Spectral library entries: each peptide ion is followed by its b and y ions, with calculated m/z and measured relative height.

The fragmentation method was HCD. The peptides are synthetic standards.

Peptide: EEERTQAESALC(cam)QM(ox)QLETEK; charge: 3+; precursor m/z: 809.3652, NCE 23
147.113	24 y1
276.155	30 y2
377.203	86 y3
487.215	13 b8^2+
506.246	63 y4
511.745	11 y8^2+
530.731	10 b9^2+
566.249	55 b10^2+
591.760	92 y9^2+
619.330	33 y5
622.791	54 b11^2+
648.302	47 y10^2+
683.821	9 y11^2+
702.807	26 b12^2+
727.337	24 y12^2+
747.388	27 y6
766.836	14 b13^2+
773.342	13 b6
840.354	14 b14^2+
844.380	9 b7
894.424	36 y7
904.383	24 b15^2+
960.925	51 b16^2+
973.422	24 b8
1022.482	61 y8
1025.446	48 b17^2+
1060.454	13 b9
1075.970	20 b18^2+
1131.491	82 b10
1140.491	10 b19^2+
1182.513	100 y9
1244.575	52 b11
1295.597	24 y10

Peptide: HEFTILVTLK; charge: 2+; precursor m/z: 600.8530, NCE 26
147.113	24 y1
260.197	18 y2
267.109	98 b2
361.245	25 y3
371.200	3 b6^2+
414.177	12 b3
420.734	5 b7^2+
460.313	8 y4
471.258	7 b8^2+
515.225	5 b4
573.397	8 y5
628.309	10 b5
686.481	7 y6
741.393	15 b6
787.529	17 y7
840.461	19 b7
934.597	100 y8
941.509	13 b8
1054.593	6 b9
1063.640	54 y9

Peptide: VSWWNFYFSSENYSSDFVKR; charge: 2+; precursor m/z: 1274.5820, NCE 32
175.119	45 y1
187.108	2 b2
303.214	24 y2
373.187	27 b3
402.282	14 y3
549.351	64 y4
559.266	14 b4
664.378	13 y5
673.309	19 b5
751.410	20 y6
820.378	27 b6
838.442	54 y7
864.897	7 y14^2+
938.431	30 y15^2+
983.441	12 b7
995.453	29 y16^2+
1001.505	30 y8
1088.492	35 y17^2+
1115.548	49 y9
1181.532	23 y18^2+
1225.048	12 y19^2+
1244.591	27 y10
1331.623	58 y11
1418.655	100 y12
1565.723	85 y13
1728.786	25 y14
1875.855	5 y15

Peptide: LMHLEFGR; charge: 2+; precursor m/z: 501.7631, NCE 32
175.119	4 y1
232.140	2 y2
245.132	2 b2
379.209	11 y3
379.701	100 y6^2+
382.191	21 b3
445.221	18 y7^2+
495.275	2 b4
508.251	29 y4
621.336	51 y5
624.317	1 b5
758.394	33 y6
771.386	1 b6
828.407	1 b7
889.435	4 y7

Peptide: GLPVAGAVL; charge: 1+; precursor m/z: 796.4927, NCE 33
132.102	1 y1
171.113	5 b2
231.170	9 y2
268.166	100 b3
302.207	1 y3
359.229	1 y4
367.234	16 b4
430.266	4 y5
438.271	14 b5
495.293	45 b6
529.334	1 y6
566.330	31 b7
626.387	22 y7
665.398	7 b8

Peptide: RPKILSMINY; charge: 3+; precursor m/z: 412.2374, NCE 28
182.081	100 y1
248.174	4 b4^2+
254.161	21 b2
296.124	12 y2
304.716	6 b5^2+
348.232	28 b6^2+
382.256	13 b3
413.752	99 b7^2+
470.294	17 b8^2+
495.340	15 b4
527.315	32 b9^2+
608.424	19 b5
826.497	48 b7
939.581	9 b8

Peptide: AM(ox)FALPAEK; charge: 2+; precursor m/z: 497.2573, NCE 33
147.113	14 y1
219.080	28 b2
276.155	10 y2
347.193	5 y3
366.148	11 b3
388.221	1 y7^2+
437.185	3 b4
444.245	100 y4
461.739	3 y8^2+
550.269	1 b5
557.329	20 y5
628.366	23 y6
775.435	50 y7
922.470	1 y8

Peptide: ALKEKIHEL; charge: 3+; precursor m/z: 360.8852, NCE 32
132.102	44 y1
185.128	9 b2
261.145	5 y2
398.203	100 y3
410.756	6 b7^2+
442.266	9 b4
448.764	46 y7^2+
505.306	13 y8^2+
511.287	23 y4
639.382	22 y5
768.425	46 y6
896.520	16 y7

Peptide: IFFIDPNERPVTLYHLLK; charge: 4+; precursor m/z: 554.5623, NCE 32
147.113	5 y1
260.197	6 y2
261.160	32 b2
337.205	1 y5^2+
373.281	4 y3
408.228	5 b3
444.271	1 y7^2+
510.340	6 y4
527.303	22 y13^3+
565.646	3 y14^3+
620.382	2 y10^2+
652.363	1 y16^3+
673.403	3 y5
684.904	3 y11^2+
741.925	7 y12^2+
786.487	3 y6
790.451	100 y13^2+
847.965	54 y14^2+
887.535	1 y7
904.507	24 y15^2+
978.041	4 y16^2+
1083.656	2 y9

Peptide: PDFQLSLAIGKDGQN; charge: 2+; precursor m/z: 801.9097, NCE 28
133.061	4 y1
213.087	19 b2
261.119	2 y2
318.141	1 y3
360.155	15 b3
433.168	3 y4
488.214	41 b4
561.263	7 y5
601.298	29 b5
618.284	61 y6
643.343	4 b12^2+
688.330	13 b6
731.368	28 y7
735.883	10 b14^2+
801.414	50 b7
802.405	100 y8
872.451	18 b8
915.489	19 y9
985.535	13 b9
1002.521	39 y10
1042.557	1 b10
1115.605	17 y11
1243.664	5 y12
1285.679	3 b12
1342.700	2 b13
1390.733	3 y13
1505.759	2 y14

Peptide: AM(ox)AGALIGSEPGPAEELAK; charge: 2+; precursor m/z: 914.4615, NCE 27
147.113	13 y1
218.150	7 y2
219.080	9 b2
290.117	6 b3
347.138	11 b4
418.175	18 b5
531.260	41 b6
644.344	26 b7
757.409	11 y7
814.430	9 y8
911.483	85 y9
917.440	14 b10
1040.526	15 y10
1127.558	17 y11
1184.579	100 y12
1297.663	53 y13
1410.747	22 y14

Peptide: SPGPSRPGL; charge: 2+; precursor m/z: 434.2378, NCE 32
132.102	1 y1
185.092	16 b2
189.123	1 y2
242.114	7 b3
286.176	6 y3
313.685	22 y6^2+
339.166	1 b4
342.195	3 y7^2+
368.690	1 b8^2+
390.722	35 y8^2+
442.277	2 y4
529.309	17 y5
582.299	1 b6
626.362	40 y6
683.383	100 y7
780.436	4 y8